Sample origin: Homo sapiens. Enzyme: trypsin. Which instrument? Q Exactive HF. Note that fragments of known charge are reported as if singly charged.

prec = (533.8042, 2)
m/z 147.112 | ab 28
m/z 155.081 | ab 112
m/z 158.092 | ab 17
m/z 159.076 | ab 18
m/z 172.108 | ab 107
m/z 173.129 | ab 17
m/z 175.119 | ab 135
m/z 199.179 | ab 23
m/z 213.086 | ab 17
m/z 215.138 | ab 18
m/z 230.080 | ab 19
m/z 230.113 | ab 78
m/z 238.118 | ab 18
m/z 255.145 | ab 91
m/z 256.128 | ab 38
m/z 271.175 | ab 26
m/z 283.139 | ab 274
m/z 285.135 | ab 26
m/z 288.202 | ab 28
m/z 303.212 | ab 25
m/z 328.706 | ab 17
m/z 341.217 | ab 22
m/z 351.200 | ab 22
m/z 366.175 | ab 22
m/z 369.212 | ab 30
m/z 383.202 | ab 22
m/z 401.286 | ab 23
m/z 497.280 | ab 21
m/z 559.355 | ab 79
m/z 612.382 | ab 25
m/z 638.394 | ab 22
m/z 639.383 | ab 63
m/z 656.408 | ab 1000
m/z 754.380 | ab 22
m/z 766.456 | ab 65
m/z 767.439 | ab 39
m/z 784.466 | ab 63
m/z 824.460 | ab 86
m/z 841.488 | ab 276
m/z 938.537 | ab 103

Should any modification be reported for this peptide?
None.

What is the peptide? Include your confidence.
  GAPGQPGTILR (confidence 99%)

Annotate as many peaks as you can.
155.081: internal PG | 158.092: y1-NH3 | 159.076: internal GT | 175.119: y1 | 215.138: internal TI | 238.118: internal PGT-H2O | 255.145: a4 | 256.128: internal PGT | 271.175: y2-NH3 | 283.139: b4 | 288.202: y2 | 328.706: y6^2 | 369.212: internal PGTI | 401.286: y3 | 559.355: y5 | 638.394: y6-H2O | 639.383: y6-NH3 | 656.408: y6 | 766.456: y7-H2O | 767.439: y7-NH3 | 784.466: y7 | 824.460: y8-NH3 | 841.488: y8 | 938.537: y9

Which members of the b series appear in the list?
b4.

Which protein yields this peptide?
Host cell factor 1 (HCFC1, P51610), residues 837 to 847.

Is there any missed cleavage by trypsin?
None were missed.

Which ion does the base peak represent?
That peak, m/z 656.408, is y6: the last 6 residues (PGTILR), charge 1+.